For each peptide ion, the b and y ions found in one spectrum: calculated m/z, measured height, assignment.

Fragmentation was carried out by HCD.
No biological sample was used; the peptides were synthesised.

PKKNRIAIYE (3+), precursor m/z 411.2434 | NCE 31
<peaks>
<mz>148.060</mz><i>614</i> (y1)
<mz>226.155</mz><i>84</i> (b2)
<mz>311.124</mz><i>154</i> (y2)
<mz>312.701</mz><i>15</i> (b5++)
<mz>354.250</mz><i>15</i> (b3)
<mz>369.243</mz><i>37</i> (b6++)
<mz>404.761</mz><i>481</i> (b7++)
<mz>461.303</mz><i>1000</i> (b8++)
<mz>542.835</mz><i>325</i> (b9++)
<mz>737.478</mz><i>11</i> (b6)
<mz>764.430</mz><i>8</i> (y6)
<mz>808.515</mz><i>78</i> (b7)
<mz>921.599</mz><i>63</i> (b8)
</peaks>

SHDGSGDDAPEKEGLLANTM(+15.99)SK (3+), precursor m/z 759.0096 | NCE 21
<peaks>
<mz>225.098</mz><i>880</i> (b2)
<mz>340.125</mz><i>245</i> (b3)
<mz>484.179</mz><i>97</i> (b5)
<mz>596.271</mz><i>136</i> (y5)
<mz>656.227</mz><i>127</i> (b7)
<mz>663.266</mz><i>340</i> (b13++)
<mz>667.308</mz><i>412</i> (y6)
<mz>717.369</mz><i>144</i> (y13++)
<mz>748.318</mz><i>446</i> (b15++)
<mz>752.887</mz><i>458</i> (y14++)
<mz>771.254</mz><i>391</i> (b8)
<mz>780.392</mz><i>257</i> (y7)
<mz>804.860</mz><i>272</i> (b16++)
<mz>810.401</mz><i>231</i> (y15++)
<mz>840.379</mz><i>125</i> (b17++)
<mz>842.291</mz><i>272</i> (b9)
<mz>896.425</mz><i>124</i> (y17++)
<mz>897.400</mz><i>184</i> (b18++)
<mz>950.498</mz><i>164</i> (y9)
<mz>968.452</mz><i>327</i> (y19++)
<mz>1025.965</mz><i>1000</i> (y20++)
<mz>1068.386</mz><i>123</i> (b11)
<mz>1079.540</mz><i>86</i> (y10)
</peaks>

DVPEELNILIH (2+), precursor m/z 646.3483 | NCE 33
<peaks>
<mz>156.077</mz><i>678</i> (y1)
<mz>215.103</mz><i>81</i> (b2)
<mz>269.161</mz><i>204</i> (y2)
<mz>312.155</mz><i>8</i> (b3)
<mz>361.732</mz><i>3</i> (y6++)
<mz>382.245</mz><i>126</i> (y3)
<mz>490.774</mz><i>2</i> (y8++)
<mz>495.329</mz><i>47</i> (y4)
<mz>539.301</mz><i>1000</i> (y9++)
<mz>570.241</mz><i>3</i> (b5)
<mz>588.835</mz><i>2</i> (y10++)
<mz>609.372</mz><i>75</i> (y5)
<mz>683.325</mz><i>2</i> (b6)
<mz>722.456</mz><i>67</i> (y6)
<mz>851.499</mz><i>126</i> (y7)
<mz>980.541</mz><i>86</i> (y8)
<mz>1077.594</mz><i>78</i> (y9)
</peaks>

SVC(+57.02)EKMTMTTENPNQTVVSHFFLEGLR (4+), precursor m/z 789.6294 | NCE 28
<peaks>
<mz>175.119</mz><i>167</i> (y1)
<mz>187.108</mz><i>197</i> (b2)
<mz>288.203</mz><i>33</i> (y2)
<mz>294.179</mz><i>35</i> (y5++)
<mz>345.224</mz><i>106</i> (y3)
<mz>347.138</mz><i>46</i> (b3)
<mz>474.267</mz><i>43</i> (y4)
<mz>476.181</mz><i>44</i> (b4)
<mz>553.293</mz><i>66</i> (y9++)
<mz>581.977</mz><i>398</i> (y15+++)
<mz>587.351</mz><i>82</i> (y5)
<mz>602.827</mz><i>65</i> (y10++)
<mz>702.885</mz><i>139</i> (y12++)
<mz>734.420</mz><i>84</i> (y6)
<mz>735.316</mz><i>53</i> (b6)
<mz>766.915</mz><i>151</i> (y13++)
<mz>823.936</mz><i>133</i> (y14++)
<mz>836.364</mz><i>116</i> (b7)
<mz>872.462</mz><i>1000</i> (y15++)
<mz>876.373</mz><i>35</i> (b15++)
<mz>881.488</mz><i>123</i> (y7)
<mz>929.484</mz><i>358</i> (y16++)
<mz>967.405</mz><i>72</i> (b8)
<mz>990.470</mz><i>54</i> (y25+++)
<mz>994.005</mz><i>102</i> (y17++)
<mz>1018.547</mz><i>97</i> (y8)
<mz>1023.493</mz><i>46</i> (y26+++)
<mz>1044.529</mz><i>106</i> (y18++)
<mz>1068.452</mz><i>77</i> (b9)
<mz>1105.579</mz><i>152</i> (y9)
<mz>1204.647</mz><i>120</i> (y10)
<mz>1298.542</mz><i>38</i> (b11)
<mz>1303.716</mz><i>29</i> (y11)
<mz>1404.763</mz><i>39</i> (y12)
<mz>1412.585</mz><i>34</i> (b12)
</peaks>

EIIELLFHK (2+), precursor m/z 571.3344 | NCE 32
<peaks>
<mz>147.113</mz><i>135</i> (y1)
<mz>243.134</mz><i>968</i> (b2)
<mz>284.172</mz><i>504</i> (y2)
<mz>329.208</mz><i>19</i> (y5++)
<mz>356.218</mz><i>201</i> (b3)
<mz>393.729</mz><i>54</i> (y6++)
<mz>431.240</mz><i>386</i> (y3)
<mz>450.271</mz><i>354</i> (y7++)
<mz>485.261</mz><i>98</i> (b4)
<mz>506.813</mz><i>42</i> (y8++)
<mz>544.324</mz><i>451</i> (y4)
<mz>598.345</mz><i>55</i> (b5)
<mz>657.408</mz><i>670</i> (y5)
<mz>711.429</mz><i>10</i> (b6)
<mz>786.451</mz><i>966</i> (y6)
<mz>858.497</mz><i>8</i> (b7)
<mz>899.535</mz><i>1000</i> (y7)
<mz>995.556</mz><i>17</i> (b8)
<mz>1012.619</mz><i>18</i> (y8)
</peaks>

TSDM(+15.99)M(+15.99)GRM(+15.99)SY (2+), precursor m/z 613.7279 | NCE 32
<peaks>
<mz>182.081</mz><i>338</i> (y1)
<mz>189.087</mz><i>689</i> (b2)
<mz>269.113</mz><i>348</i> (y2)
<mz>304.114</mz><i>406</i> (b3)
<mz>563.204</mz><i>309</i> (y9++)
<mz>629.271</mz><i>1000</i> (y5)
<mz>776.307</mz><i>669</i> (y6)
<mz>1038.369</mz><i>520</i> (y8)
</peaks>